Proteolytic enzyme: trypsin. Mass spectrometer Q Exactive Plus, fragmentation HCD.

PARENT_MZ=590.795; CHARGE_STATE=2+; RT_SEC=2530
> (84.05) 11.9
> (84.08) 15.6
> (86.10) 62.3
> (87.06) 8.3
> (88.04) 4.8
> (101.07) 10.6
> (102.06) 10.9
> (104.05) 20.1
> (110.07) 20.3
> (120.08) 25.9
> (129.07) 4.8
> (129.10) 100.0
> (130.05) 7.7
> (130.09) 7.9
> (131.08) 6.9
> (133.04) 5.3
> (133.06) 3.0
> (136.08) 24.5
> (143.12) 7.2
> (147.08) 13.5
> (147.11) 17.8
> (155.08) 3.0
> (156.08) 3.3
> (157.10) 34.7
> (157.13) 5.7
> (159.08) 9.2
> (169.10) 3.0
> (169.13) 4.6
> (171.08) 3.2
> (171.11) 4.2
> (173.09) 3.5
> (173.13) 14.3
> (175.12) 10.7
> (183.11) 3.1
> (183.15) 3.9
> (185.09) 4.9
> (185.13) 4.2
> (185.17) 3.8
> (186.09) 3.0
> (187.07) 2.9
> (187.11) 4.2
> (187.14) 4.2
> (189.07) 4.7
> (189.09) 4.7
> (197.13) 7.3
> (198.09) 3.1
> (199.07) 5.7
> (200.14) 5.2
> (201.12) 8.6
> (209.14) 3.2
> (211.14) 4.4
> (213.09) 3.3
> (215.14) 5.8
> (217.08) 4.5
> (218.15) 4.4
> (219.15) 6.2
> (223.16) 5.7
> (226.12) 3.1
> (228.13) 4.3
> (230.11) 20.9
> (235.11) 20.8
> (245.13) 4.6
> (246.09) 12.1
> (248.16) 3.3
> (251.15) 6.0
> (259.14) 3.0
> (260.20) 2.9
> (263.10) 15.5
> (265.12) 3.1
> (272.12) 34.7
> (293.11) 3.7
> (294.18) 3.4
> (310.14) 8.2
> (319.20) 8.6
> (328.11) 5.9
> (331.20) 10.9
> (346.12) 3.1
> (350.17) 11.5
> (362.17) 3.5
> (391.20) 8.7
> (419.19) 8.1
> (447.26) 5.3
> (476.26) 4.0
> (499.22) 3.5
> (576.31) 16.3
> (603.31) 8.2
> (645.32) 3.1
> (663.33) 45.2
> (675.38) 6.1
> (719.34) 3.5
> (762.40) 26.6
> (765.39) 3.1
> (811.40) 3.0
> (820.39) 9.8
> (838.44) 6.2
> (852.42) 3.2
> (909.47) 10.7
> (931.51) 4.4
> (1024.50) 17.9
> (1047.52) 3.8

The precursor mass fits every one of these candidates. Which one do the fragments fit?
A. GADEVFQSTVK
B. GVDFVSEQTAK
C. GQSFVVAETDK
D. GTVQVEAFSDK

Result: B, GVDFVSEQTAK.

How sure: near certain
Ion assignments: 129.10 (a_2) | 663.33 (y_6) | 157.10 (b_2) | 272.12 (b_3) | 762.40 (y_7) | 120.08 (imm. F) | 1024.50 (y_9) | 147.11 (y_1) | 84.08 (imm. K-17) | 84.05 (imm. E-18) | 102.06 (imm. E) | 909.47 (y_8) | 101.07 (imm. Q) | 391.20 (a_4) | 201.12 (y_2-17) | 319.20 (y_3) | 419.19 (b_4) | 130.09 (y_1-17) | 447.26 (y_4) | 200.14 (y_2-18) | 88.04 (imm. D) | 218.15 (y_2) | 362.17 (VDF internal) | 645.32 (y_6-18)